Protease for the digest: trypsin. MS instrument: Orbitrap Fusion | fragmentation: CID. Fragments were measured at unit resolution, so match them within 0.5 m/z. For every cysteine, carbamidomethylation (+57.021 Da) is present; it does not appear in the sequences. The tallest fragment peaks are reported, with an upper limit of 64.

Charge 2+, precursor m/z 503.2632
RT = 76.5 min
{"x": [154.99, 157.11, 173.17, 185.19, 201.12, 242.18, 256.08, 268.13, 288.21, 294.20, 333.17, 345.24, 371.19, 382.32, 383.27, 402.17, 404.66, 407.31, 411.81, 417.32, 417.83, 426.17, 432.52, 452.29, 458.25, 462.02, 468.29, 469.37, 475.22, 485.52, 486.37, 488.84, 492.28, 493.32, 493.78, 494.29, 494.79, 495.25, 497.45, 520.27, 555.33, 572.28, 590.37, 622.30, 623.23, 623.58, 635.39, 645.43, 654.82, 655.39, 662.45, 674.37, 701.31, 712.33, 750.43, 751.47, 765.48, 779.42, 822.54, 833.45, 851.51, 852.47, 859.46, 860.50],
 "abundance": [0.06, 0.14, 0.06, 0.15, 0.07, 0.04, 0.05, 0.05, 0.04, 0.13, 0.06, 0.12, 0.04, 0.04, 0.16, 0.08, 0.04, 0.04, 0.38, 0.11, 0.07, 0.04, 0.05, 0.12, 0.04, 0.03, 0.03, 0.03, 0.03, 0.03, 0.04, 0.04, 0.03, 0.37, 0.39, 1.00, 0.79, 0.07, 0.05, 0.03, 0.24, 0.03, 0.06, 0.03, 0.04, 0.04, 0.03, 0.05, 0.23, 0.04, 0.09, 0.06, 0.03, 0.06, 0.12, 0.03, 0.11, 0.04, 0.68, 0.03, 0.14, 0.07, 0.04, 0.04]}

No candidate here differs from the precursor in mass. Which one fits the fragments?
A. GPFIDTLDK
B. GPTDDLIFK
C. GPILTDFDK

B. Matching the b and y ions to the spectrum gives 5 for A, 14 for B and 6 for C.

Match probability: 99%
Interpreted peaks:
294.20: y2+
407.31: y3+
635.39: y5+
750.43: y6+
851.51: y7+
154.99: b2+
256.08: b3+
371.19: b4+
486.37: b5+
712.33: b7+
859.46: b8+
833.45: y7-H2O+
417.32: y7-H2O++
468.29: b5-H2O+
494.29: precursor-H2O++
751.47: y6+ iso1
852.47: y7+ iso1